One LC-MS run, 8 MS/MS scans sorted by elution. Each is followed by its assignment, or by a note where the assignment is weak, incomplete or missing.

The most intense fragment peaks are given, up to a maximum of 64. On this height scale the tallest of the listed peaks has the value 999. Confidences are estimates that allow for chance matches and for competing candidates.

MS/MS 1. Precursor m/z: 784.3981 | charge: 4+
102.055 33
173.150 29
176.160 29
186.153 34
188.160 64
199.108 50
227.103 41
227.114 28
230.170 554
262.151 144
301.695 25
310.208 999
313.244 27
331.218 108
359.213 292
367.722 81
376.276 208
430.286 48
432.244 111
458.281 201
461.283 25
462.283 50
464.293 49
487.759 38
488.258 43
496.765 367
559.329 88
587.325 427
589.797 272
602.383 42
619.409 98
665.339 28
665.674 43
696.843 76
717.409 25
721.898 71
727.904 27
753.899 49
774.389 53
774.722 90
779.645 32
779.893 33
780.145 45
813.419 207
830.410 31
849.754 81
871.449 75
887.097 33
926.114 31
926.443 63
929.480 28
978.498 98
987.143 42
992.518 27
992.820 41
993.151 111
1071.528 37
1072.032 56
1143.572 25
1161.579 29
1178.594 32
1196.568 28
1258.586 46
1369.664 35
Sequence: (+229.16)-EVEPEPTEEK(+229.16)DVDADEEDSRK(+229.16) selected as M+1 - 99%
Identified fragments:
310.208 → y3++
230.170 → whole tag
587.325 → b3
496.765 → y6++
359.213 → b1
589.797 → y8++
376.276 → y1
813.419 → b5
458.281 → b2
432.244 → y5++
331.218 → a1
978.498 → b13++
619.409 → y3
774.722 → y16+++ 13C
559.329 → a3
849.754 → y18+++
367.722 → y4++
696.843 → y10++
871.449 → b11++
1072.032 → b15++ 13C
774.389 → y16+++
199.108 → internal PT
430.286 → a2
780.145 → p-NH3++++ 13C
665.674 → y13+++ 13C
488.258 → y6-H2O++ 13C
602.383 → y3-NH3
227.103 → internal EP
487.759 → y6-H2O++
1071.528 → b15++
779.893 → p-NH3++++
102.055 → imm. E
1178.594 → y8
779.645 → p-H2O++++
665.339 → y13+++
929.480 → internal PTEEK(+229.16)D
992.518 → y6
301.695 → y3-NH3++
717.409 → y4-NH3

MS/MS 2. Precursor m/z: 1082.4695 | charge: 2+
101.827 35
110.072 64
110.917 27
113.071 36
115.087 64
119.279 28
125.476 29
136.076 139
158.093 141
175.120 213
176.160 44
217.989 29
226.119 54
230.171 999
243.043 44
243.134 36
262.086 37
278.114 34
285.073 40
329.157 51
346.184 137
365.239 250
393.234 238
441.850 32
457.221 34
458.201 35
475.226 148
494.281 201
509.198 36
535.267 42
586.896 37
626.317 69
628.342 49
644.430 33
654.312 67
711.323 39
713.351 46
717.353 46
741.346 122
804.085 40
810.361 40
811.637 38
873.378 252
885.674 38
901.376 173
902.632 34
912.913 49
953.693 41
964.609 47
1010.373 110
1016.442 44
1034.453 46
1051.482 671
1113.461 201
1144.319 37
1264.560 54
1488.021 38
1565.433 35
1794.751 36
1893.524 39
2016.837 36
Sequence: (+229.16)-YTC(+57.02)SC(+57.02)PN(+0.98)GYNLEENGR - 90%
Identified fragments:
230.171 → whole tag
1051.482 → y9
873.378 → a5
365.239 → a1
393.234 → b1
175.120 → y1
494.281 → b2
1113.461 → b7
901.376 → b5
475.226 → y4
158.093 → y1-NH3
136.076 → imm. Y
346.184 → y3
741.346 → b4
626.317 → a3
654.312 → b3
329.157 → y3-NH3
713.351 → a4
1034.453 → y9-NH3
717.353 → y6
262.086 → internal TC(+57.02)
243.134 → internal LE
458.201 → y4-NH3
278.114 → internal YN
457.221 → y4-H2O

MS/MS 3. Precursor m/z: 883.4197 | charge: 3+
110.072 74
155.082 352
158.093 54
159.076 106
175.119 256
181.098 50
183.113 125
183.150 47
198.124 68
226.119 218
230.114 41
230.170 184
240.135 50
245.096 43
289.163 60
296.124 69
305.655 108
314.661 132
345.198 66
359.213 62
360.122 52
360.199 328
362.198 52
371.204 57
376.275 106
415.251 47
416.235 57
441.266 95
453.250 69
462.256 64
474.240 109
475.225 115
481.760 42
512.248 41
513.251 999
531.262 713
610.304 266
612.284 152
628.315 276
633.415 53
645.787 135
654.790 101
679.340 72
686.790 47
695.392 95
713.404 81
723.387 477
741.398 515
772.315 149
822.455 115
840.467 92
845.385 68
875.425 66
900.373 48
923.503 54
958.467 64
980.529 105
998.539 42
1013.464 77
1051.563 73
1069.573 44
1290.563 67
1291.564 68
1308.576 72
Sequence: unassigned

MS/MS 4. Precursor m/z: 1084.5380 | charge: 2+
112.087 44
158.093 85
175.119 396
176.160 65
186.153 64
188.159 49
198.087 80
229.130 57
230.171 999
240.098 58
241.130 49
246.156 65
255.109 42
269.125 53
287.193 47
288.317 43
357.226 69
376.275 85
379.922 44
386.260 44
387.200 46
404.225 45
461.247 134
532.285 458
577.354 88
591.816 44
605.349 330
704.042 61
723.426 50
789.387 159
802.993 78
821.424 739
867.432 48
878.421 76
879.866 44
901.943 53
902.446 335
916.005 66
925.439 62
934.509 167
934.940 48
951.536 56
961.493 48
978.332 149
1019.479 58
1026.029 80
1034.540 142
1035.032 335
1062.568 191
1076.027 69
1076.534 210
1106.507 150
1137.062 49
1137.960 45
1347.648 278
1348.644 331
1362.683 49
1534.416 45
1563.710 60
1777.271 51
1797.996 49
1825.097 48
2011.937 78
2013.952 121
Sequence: (+229.16)-FK(+100.02)TDLQSTEQEAGGTAR - 90%
Identified fragments:
230.171 → whole tag
821.424 → b4
532.285 → y6
175.119 → y1
1348.644 → y13 13C
605.349 → b2
1347.648 → y13
1062.568 → b6
934.509 → b5
789.387 → y8
1106.507 → y11
461.247 → y5
577.354 → a2
158.093 → y1-NH3
1076.027 → p-NH3++
246.156 → y2
1019.479 → y10
229.130 → y2-NH3
387.200 → y4-NH3
404.225 → y4
112.087 → imm. R-NH3

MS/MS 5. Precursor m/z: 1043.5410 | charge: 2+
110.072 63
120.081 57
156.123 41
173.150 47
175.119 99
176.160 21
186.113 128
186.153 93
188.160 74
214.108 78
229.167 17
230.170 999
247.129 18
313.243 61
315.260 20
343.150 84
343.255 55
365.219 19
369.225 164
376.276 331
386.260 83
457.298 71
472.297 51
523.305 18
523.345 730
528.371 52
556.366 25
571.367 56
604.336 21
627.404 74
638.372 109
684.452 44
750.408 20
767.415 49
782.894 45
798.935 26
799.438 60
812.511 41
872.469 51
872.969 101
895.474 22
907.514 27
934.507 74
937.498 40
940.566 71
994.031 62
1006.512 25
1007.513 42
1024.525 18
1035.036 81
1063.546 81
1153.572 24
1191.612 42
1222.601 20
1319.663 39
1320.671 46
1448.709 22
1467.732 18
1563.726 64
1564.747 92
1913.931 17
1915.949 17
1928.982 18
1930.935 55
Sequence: (+229.16)-IEFSK(+100.02)EQQEDFK(+229.16) - 90%
Identified fragments:
230.170 → whole tag
523.345 → y2
376.276 → y1
638.372 → y3
1035.036 → p-NH3++
1063.546 → b6
934.507 → b5
1563.726 → b10
120.081 → imm. F
343.255 → b1
472.297 → b2
767.415 → y4
1320.671 → b8 13C
1191.612 → b7
1319.663 → b8
1006.512 → y6-NH3
895.474 → y5
1448.709 → b9
315.260 → a1

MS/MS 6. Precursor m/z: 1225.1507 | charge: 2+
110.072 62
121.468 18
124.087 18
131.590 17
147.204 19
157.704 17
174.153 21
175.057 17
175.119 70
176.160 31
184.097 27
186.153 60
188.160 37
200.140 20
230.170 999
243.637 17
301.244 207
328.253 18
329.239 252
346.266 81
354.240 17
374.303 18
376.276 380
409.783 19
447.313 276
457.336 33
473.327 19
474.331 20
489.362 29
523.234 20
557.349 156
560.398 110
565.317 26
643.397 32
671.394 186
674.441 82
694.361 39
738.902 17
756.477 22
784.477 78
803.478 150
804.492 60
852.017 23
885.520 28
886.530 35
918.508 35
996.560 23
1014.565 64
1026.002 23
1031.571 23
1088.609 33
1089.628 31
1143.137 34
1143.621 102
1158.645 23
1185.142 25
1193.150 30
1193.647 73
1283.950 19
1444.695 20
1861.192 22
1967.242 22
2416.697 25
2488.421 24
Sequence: (+229.16)-VK(+100.02)NLTEEM(+15.99)AGLDENIAK(+229.16) - 90%
Identified fragments:
230.170 → whole tag
376.276 → y1
447.313 → y2
329.239 → b1
301.244 → a1
671.394 → b3
557.349 → b2
803.478 → y5
560.398 → y3
1143.621 → b7
674.441 → y4
784.477 → b4
1193.647 → p-CH4SO++ 13C
1014.565 → b6
918.508 → y6
1088.609 → y8
643.397 → a3
1193.150 → p-CH4SO++
885.520 → b5
996.560 → b6-H2O
756.477 → a4

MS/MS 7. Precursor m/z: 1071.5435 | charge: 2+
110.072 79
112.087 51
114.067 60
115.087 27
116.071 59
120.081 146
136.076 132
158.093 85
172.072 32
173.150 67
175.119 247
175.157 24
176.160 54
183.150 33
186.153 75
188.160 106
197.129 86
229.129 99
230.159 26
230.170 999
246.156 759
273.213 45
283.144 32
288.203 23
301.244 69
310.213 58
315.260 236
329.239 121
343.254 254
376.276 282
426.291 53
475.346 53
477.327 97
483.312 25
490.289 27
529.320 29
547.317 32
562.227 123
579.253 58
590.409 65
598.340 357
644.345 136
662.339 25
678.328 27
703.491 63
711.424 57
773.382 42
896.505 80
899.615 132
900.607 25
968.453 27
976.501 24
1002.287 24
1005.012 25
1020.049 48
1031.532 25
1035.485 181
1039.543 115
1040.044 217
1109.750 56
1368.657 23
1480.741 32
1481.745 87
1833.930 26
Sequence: (+229.16)-LM(+15.99)GDLGQLTFLEW(+31.99)DAR - 90%
Identified fragments:
230.170 → whole tag
246.156 → y2
598.340 → b4-CH4SO
343.254 → b1
175.119 → y1
315.260 → a1
1040.044 → p-CH4SO++ 13C
120.081 → imm. F
562.227 → y4-NH3
1039.543 → p-CH4SO++
229.129 → y2-NH3
158.093 → y1-NH3
896.505 → b7-CH4SO
579.253 → y4
711.424 → b5-CH4SO
426.291 → b2-CH4SO
112.087 → imm. R-NH3
1480.741 → y12
547.317 → b3
490.289 → b2
968.453 → y7
483.312 → b3-CH4SO
662.339 → b4

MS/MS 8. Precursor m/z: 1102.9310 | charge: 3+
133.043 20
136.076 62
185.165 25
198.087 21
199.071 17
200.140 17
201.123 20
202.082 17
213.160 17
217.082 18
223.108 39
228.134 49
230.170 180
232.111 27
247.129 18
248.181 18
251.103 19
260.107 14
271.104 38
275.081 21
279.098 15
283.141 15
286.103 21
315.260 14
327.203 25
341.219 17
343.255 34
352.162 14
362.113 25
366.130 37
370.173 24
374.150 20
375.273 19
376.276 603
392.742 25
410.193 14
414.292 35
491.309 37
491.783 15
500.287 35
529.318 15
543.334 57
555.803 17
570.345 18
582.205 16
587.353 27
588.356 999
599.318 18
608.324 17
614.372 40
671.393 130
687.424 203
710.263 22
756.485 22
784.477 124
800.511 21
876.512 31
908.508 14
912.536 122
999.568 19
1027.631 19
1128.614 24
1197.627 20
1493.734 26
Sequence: (+229.16)-LAEAGIQSESYDIVISNC(+57.02)VINLVPDK(+229.16) selected as M+1 - 98%
Identified fragments:
588.356 → y3
376.276 → y1
687.424 → y4
230.170 → whole tag
671.393 → b5
784.477 → b6
912.536 → b7
136.076 → imm. Y
543.334 → b3
228.134 → internal IN
614.372 → b4
223.108 → internal SY-CO
366.130 → internal SYD
414.292 → b2
343.255 → b1
232.111 → internal C(+57.02)V-CO
1493.734 → b12
185.165 → internal IV-CO
327.203 → internal VIN
362.113 → internal SNC(+57.02)
1128.614 → b9
756.485 → a6
800.511 → y5
275.081 → internal NC(+57.02)
201.123 → internal IS
133.043 → imm. C(cam)
1197.627 → y19++
374.150 → internal NC(+57.02)V
999.568 → b8
251.103 → internal SY
1027.631 → y7
217.082 → internal SE
570.345 → y3-H2O
199.071 → internal SE-H2O
202.082 → internal SN
213.160 → internal IV
341.219 → internal INL
200.140 → internal IN-CO
279.098 → internal YD
315.260 → a1
260.107 → internal C(+57.02)V

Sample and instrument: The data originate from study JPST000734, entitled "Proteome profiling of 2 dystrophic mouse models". Species sampled: Mus musculus. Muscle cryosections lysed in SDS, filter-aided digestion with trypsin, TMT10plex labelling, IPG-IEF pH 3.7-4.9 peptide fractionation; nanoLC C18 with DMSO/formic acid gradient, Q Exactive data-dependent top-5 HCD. Recorded for this sample: strain: C57BL/6 background; material: tibialis anterior muscle; health: mixed: healthy and Duchenne muscular dystrophy models; multiplexed genotypes: wild type, mdx, mdx52 (3 mice each); fraction: IEF fraction 14. Digestion protease: trypsin. MS/MS on Q Exactive, fragmentation by HCD.